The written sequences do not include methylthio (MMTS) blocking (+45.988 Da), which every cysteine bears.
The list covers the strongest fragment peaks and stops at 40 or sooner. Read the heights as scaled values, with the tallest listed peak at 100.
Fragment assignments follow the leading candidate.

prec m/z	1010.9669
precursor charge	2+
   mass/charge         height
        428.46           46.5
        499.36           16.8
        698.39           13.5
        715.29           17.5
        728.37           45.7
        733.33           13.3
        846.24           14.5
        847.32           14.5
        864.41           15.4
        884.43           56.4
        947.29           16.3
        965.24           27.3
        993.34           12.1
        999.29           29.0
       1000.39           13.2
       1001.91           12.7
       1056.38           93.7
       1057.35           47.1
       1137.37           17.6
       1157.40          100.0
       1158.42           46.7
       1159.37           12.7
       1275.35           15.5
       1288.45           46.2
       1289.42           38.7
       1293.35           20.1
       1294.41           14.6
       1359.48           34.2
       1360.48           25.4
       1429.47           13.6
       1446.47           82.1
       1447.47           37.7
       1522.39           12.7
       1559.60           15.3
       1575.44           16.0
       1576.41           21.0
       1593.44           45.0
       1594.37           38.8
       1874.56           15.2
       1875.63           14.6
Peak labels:
  428.46 y4
  499.36 y5
  728.37 y7
  884.43 y9
  999.29 y10
  1056.38 y11
  1157.40 y12
  1288.45 y13
  1359.48 y14
  1446.47 y15
  1559.60 y16
  733.33 b7
  864.41 b8
  965.24 b9
  1137.37 b11
  1293.35 b13
  1522.39 b15
  1593.44 b16
  1874.56 b19
  1429.47 y15-NH3
  715.29 b7-H2O
  846.24 b8-H2O
  947.29 b9-H2O
  1275.35 b13-H2O
  1575.44 b16-H2O
  1576.41 b16-NH3
  1001.91 parent-H2O(2+)
  1000.39 y10+i
  1057.35 y11+i
  1158.42 y12+i
  1289.42 y13+i
  1294.41 b13+i
  1360.48 y14+i
  1447.47 y15+i
  1594.37 b16+i
  1875.63 b19+i
Putative peptide: SMNEISAMTGDGVNDAPALK
How sure: 0.99
Calculated monoisotopic mass: 2019.9241 Da
Mass error: -2.4 ppm
Explained intensity: 96%
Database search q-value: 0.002
Neutral mass: 2019.919 Da
Peptide ends: one end was not made by the enzyme

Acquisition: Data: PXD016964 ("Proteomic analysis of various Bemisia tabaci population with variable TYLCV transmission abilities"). The biological material was derived from Bemisia tabaci. Peptides were produced with trypsin as the protease. Measured on LTQ Orbitrap Velos. Low-resolution MS/MS; allow 0.5 m/z on fragment masses.